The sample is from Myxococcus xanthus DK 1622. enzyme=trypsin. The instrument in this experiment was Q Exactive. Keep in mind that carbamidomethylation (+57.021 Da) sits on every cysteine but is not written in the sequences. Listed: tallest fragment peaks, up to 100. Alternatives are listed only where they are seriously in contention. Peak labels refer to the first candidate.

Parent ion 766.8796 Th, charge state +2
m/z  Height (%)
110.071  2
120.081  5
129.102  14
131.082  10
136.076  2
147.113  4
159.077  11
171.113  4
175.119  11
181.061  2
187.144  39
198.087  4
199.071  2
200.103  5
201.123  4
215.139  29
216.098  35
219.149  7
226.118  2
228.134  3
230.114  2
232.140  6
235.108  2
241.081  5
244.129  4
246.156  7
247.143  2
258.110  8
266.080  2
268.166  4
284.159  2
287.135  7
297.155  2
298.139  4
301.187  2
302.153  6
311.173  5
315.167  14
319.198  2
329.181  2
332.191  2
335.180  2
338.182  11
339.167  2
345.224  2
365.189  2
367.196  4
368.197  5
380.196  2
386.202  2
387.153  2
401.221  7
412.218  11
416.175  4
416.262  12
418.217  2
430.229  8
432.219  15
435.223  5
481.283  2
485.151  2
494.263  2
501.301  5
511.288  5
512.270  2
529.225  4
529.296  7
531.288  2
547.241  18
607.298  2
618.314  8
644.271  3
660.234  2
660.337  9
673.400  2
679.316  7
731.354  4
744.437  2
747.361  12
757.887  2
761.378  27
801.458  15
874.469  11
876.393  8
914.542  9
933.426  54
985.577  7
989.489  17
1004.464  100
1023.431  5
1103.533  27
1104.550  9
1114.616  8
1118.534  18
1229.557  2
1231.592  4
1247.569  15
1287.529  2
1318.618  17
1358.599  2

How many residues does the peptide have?
15 residues.

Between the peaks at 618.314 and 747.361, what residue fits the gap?
For a gap of 129.047, the match is glutamate (E), with residue mass 129.043.

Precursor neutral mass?
Evaluating 2 × (m/z − 1.00728) gives 1531.745 Da.

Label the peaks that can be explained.
| m/z | ion |
|---|---|
| 171.113 | int VA |
| 175.119 | y1 |
| 187.144 | a2 |
| 198.087 | int SQ-H2O |
| 201.123 | int LS |
| 215.139 | b2 |
| 216.098 | int SQ |
| 228.134 | int QV |
| 246.156 | y2 |
| 258.110 | int AGE |
| 284.159 | b3-H2O |
| 297.155 | int SQV-H2O |
| 311.173 | int LSQ-H2O |
| 315.167 | int SQV |
| 329.181 | int LSQ |
| 345.224 | y3 |
| 386.202 | int SQVA |
| 387.153 | int AGEE |
| 412.218 | b4-H2O |
| 416.262 | y4 |
| 430.229 | b4 |
| 501.301 | a5 |
| 511.288 | b5-H2O |
| 512.270 | b5-NH3 |
| 529.296 | b5 |
| 531.288 | y5 |
| 607.298 | y12-H2O^2+ |
| 618.314 | y6 |
| 747.361 | y7 |
| 933.426 | y9 |
| 1004.464 | y10 |
| 1103.533 | y11 |
| 1231.592 | y12 |
| 1318.618 | y13 |

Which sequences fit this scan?
1. TLSQVAGEESDAVAR, 0.99
Probably co-isolated: SAQEEDITIDAEGR (2+, m/z 767.36): b2 159.077, y2 232.140, b3 287.135, b4 416.175, y4 432.219, y7 761.378, y9 989.489, y10 1118.534, y11 1247.569